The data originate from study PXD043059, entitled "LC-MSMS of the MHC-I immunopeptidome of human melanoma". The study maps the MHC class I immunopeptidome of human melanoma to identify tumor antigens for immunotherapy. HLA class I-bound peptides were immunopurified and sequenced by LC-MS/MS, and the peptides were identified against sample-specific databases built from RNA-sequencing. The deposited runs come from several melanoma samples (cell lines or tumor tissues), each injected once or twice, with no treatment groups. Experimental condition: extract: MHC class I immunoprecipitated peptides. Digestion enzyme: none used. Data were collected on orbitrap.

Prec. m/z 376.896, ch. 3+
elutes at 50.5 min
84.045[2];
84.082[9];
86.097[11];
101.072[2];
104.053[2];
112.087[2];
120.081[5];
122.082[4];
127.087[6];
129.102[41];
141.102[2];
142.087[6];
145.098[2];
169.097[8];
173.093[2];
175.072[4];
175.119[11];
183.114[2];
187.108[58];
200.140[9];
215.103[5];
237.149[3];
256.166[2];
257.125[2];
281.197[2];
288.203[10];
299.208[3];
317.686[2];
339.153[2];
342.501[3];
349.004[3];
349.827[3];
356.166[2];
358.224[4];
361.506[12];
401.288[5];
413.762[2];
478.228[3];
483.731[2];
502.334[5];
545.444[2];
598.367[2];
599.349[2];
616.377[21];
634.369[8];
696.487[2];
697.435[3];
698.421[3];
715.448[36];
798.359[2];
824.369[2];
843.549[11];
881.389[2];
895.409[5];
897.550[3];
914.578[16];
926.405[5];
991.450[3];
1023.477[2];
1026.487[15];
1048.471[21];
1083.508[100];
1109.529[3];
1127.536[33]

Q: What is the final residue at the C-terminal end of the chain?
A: Residue: arginine (R).

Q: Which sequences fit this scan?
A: DVAKVNTLIR (prob. 0.99)

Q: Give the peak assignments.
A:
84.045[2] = ?;
84.082[9] = immonium K-NH3;
86.097[11] = immonium L/I;
101.072[2] = ?;
104.053[2] = ?;
112.087[2] = immonium R-NH3;
120.081[5] = ?;
122.082[4] = ?;
127.087[6] = ?;
129.102[41] = ?;
141.102[2] = ?;
142.087[6] = ?;
145.098[2] = ?;
169.097[8] = ?;
173.093[2] = ?;
175.072[4] = ?;
175.119[11] = y1;
183.114[2] = ?;
187.108[58] = a2;
200.140[9] = ?;
215.103[5] = b2;
237.149[3] = ?;
256.166[2] = ?;
257.125[2] = ?;
281.197[2] = ?;
288.203[10] = y2;
299.208[3] = internal VAK;
317.686[2] = ?;
339.153[2] = ?;
342.501[3] = ?;
349.004[3] = ?;
349.827[3] = ?;
356.166[2] = ?;
358.224[4] = y6^2;
361.506[12] = ?;
401.288[5] = y3;
413.762[2] = y7-NH3^2;
478.228[3] = ?;
483.731[2] = ?;
502.334[5] = y4;
545.444[2] = ?;
598.367[2] = y5-H2O;
599.349[2] = y5-NH3;
616.377[21] = y5;
634.369[8] = ?;
696.487[2] = ?;
697.435[3] = y6-H2O;
698.421[3] = y6-NH3;
715.448[36] = y6;
798.359[2] = ?;
824.369[2] = ?;
843.549[11] = y7;
881.389[2] = ?;
895.409[5] = ?;
897.550[3] = y8-NH3;
914.578[16] = y8;
926.405[5] = ?;
991.450[3] = ?;
1023.477[2] = ?;
1026.487[15] = ?;
1048.471[21] = ?;
1083.508[100] = ?;
1109.529[3] = ?;
1127.536[33] = ?